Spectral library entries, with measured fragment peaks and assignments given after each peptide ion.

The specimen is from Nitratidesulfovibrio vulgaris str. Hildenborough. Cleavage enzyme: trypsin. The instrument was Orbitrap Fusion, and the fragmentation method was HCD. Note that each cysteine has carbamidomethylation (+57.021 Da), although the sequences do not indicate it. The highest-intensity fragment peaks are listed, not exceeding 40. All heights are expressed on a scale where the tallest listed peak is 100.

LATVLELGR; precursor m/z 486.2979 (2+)
100.300 5
105.508 5
110.072 5
117.229 5
117.233 5
120.081 6
131.011 6
138.830 6
143.118 5
147.369 8
156.722 6
157.134 14 a2
159.113 14
166.993 6
173.129 8
173.479 100
175.119 6 y1
178.246 5
178.309 6
185.129 7 b2
185.165 5
187.109 6
190.815 5
190.825 4
204.685 5
204.736 4
268.167 5 b3-H2O
364.117 5
401.213 5
444.409 5
474.269 15 y4
587.355 37 y5
601.334 8
646.354 8
672.372 14
686.425 7 y6
759.440 15
785.453 9
787.471 17 y7
819.192 4
Confidence: very strong, 99%